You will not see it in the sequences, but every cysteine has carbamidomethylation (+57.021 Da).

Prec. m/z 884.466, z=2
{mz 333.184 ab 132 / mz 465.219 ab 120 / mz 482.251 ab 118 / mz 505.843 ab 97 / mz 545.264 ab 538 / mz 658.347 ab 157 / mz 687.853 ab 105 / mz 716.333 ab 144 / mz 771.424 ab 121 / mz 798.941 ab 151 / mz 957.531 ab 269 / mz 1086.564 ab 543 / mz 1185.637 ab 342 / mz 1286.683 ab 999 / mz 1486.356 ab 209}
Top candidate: GNPNVTVESVILPDGEK (confidence 0.99)
Molecular formula: C76H126N20O28
Monoisotopic mass: 1766.9050 Da
Cleavages seen: 8 of 16
Precursor neutral mass: 1766.917 Da
Interpreted peaks: 545.264 (y5) | 658.347 (y6) | 771.424 (y7) | 798.941 (y15 2+) | 957.531 (y9) | 1086.564 (y10) | 1185.637 (y11) | 1286.683 (y12)

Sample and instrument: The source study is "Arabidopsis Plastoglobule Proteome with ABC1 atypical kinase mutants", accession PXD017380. Biological source: Arabidopsis thaliana. Thylakoids pelleted from leaf homogenate; plastoglobules released by sonication and floated on sucrose, lyophilized; SDS-PAGE, lanes cut into 7 or 9 slices, in-gel trypsin digestion; label-free nano-LC-MS/MS on Q Exactive. Sample details: strain: Col-0; time: 2.5 weeks growth; medium: soil, 16 hour photoperiod. Cleavage enzyme: trypsin. Instrument used: Q Exactive.